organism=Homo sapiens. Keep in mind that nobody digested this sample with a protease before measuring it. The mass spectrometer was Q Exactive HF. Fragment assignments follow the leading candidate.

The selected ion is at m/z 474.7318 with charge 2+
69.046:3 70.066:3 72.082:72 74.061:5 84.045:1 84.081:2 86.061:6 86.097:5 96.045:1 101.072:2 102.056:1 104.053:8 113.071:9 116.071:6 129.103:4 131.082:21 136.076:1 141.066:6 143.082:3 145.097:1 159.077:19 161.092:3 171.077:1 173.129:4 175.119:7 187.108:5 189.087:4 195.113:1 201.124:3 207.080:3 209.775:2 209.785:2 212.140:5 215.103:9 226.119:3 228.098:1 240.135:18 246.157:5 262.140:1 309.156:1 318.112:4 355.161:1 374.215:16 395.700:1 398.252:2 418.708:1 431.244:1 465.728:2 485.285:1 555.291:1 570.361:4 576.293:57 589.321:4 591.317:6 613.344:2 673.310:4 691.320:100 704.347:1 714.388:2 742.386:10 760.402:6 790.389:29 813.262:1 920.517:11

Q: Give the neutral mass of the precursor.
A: 947.449 Da; that is (m/z − 1.00728) times 2.

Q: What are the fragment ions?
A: 175.119 = y(1) +R, 246.157 = y(2) +A, 374.215 = y(3) +Q, 576.293 = y(5) +CV, 691.320 = y(6) +D, 790.389 = y(7) +V, 395.700 = y(7)^2, 159.077 = b(2) +GT, 673.310 = y(6)-18, 141.066 = b(2)-18, 240.135 = b(3)-18, 355.161 = b(4)-18, 131.082 = a(2), 465.728 = precursor-18^2, 173.129 = internal-TV-28, 187.108 = internal-VD-28, 201.124 = internal-TV, 215.103 = internal-VD, 318.112 = internal-VDC, 72.082 = V immonium, 74.061 = T immonium, 84.045 = Q-17 immonium, 101.072 = Q immonium

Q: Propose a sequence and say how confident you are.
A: GTVDCVQAR - secure, 99%

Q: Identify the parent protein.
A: Programmed cell death protein 4 (PDCD4, Q53EL6), residues 284 to 292.

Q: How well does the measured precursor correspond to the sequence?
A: Calculation gives m/z 474.7320, hence an error of -0.4 ppm.

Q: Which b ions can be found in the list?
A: b2.